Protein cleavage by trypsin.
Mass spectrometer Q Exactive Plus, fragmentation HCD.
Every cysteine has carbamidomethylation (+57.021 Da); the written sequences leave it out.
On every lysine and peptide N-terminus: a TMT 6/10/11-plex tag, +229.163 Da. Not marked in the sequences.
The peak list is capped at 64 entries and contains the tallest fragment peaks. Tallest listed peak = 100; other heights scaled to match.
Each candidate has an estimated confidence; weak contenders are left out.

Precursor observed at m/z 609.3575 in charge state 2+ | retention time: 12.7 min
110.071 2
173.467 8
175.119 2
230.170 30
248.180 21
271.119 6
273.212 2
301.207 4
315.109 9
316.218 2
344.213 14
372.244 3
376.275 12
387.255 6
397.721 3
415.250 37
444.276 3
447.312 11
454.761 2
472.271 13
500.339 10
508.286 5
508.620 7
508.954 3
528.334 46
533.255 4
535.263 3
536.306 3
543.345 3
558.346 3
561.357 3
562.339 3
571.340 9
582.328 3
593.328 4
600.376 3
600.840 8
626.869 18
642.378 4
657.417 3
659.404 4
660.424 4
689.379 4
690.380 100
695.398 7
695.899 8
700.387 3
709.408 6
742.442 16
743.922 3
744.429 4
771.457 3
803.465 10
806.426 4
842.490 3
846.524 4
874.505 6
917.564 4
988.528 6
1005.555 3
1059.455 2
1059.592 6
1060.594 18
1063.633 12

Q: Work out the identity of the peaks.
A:
* 376.275 = y1 +K
* 536.306 = y2 +C
* 593.328 = y3 +G
* 690.380 = y4 +P
* 803.465 = y5 +I
* 874.505 = y6 +A
* 344.213 = b1 +N
* 415.250 = b2 +A
* 528.334 = b3 +I
* 316.218 = a1
* 387.255 = a2
* 500.339 = a3
* 600.840 = precursor-NH3²⁺
* 230.170 = intact tag

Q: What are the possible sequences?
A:
#1 NAIPGCK: firm
Likely interfering peptide: AAATNLAK, charge 2, m/z 609.38; its peaks: b2 372.244, y2 447.312, b6 771.457, b7 842.490, y6 846.524, y7 917.564